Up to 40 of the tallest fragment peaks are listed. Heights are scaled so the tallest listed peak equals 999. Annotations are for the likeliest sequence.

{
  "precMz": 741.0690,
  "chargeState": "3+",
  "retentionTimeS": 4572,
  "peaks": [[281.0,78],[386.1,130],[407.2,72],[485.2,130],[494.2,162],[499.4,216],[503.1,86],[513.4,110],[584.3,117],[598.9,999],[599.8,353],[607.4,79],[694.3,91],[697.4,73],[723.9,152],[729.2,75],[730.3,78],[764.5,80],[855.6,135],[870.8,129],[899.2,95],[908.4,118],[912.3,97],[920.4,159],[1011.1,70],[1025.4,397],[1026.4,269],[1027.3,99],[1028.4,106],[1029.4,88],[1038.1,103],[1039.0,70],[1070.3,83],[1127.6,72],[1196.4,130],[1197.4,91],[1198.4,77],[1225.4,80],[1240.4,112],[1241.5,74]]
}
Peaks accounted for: y3 +M(+15.99)LK at 407.2, y4 +S at 494.2, y5 +I at 607.4, y6 +S at 694.3, y10 at 1196.4, y10++ at 598.9, b8 at 912.3, b9 +I at 1025.4, b9++ at 513.4, b13++ at 764.5, b16++ +SIS at 908.4, b18++ +M(+15.99)L at 1038.1, b15-H2O++ at 855.6, b9 M+1 at 1026.4, y10 M+1 at 1197.4
Proposed peptide: NSLLLYHAIPIYESISM(+15.99)LK
Confidence: good, 90%
Modifications: oxidation on M17
Calculated mass: 2220.1864 Da
Neutral mass: 2220.185 Da
Order taken from the database: N1-A8, P10-E13, M17-L18

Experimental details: Digestion of the proteins employed trypsin. Fragmentation | CID. Fragment masses are of low resolution, good to about 0.5 m/z.